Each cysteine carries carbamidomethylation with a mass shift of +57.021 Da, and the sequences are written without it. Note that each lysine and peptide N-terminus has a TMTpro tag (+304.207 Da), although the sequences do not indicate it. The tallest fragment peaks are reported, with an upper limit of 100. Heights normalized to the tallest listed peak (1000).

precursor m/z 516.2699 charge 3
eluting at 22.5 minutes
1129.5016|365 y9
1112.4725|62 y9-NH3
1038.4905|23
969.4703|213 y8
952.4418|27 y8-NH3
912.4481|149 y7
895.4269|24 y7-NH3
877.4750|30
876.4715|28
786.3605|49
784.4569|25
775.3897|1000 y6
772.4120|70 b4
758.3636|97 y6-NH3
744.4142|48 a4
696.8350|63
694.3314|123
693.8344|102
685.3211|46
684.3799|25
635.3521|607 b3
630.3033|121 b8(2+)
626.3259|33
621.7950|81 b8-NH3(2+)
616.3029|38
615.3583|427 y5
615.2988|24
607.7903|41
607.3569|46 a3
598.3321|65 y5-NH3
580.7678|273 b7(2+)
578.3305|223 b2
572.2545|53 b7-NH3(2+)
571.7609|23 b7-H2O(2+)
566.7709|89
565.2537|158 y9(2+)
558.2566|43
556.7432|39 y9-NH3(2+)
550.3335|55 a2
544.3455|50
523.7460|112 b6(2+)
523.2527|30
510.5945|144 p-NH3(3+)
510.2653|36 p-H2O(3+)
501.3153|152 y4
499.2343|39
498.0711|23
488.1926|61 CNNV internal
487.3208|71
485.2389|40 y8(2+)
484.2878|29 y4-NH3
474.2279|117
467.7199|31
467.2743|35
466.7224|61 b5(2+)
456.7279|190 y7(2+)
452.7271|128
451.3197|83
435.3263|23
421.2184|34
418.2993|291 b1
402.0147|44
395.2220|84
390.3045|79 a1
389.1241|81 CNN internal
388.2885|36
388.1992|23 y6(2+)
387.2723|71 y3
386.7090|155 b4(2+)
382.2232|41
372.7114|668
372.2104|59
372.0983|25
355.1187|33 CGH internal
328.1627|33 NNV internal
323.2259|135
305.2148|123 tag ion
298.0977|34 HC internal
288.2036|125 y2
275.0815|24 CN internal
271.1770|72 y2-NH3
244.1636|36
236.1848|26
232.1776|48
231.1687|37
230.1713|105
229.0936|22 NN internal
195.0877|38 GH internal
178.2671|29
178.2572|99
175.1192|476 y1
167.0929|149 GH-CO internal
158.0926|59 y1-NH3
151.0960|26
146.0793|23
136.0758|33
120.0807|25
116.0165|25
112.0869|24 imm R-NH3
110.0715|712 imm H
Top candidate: LCGHCNNVIR 99%
PTMs: only the fixed ones; Formula: C57[13C]7H108N20[15N]2O18S2; Theoretical neutral mass: 1545.7829 Da; Matched intensity: 72%; Bond coverage: 9 of 9; Protein: LIM domain-binding protein 3 (Ldb3, Q9JKS4); Protein positions: 546-555; Species: Mus musculus

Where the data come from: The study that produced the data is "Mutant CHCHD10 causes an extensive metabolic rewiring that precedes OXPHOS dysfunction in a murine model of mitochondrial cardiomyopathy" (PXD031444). Biological source: Mus musculus. Sample details: material: heart. The peptides result from digestion with trypsin. The peptide ions were fragmented by HCD; the mass spectrometer was Orbitrap Fusion Lumos.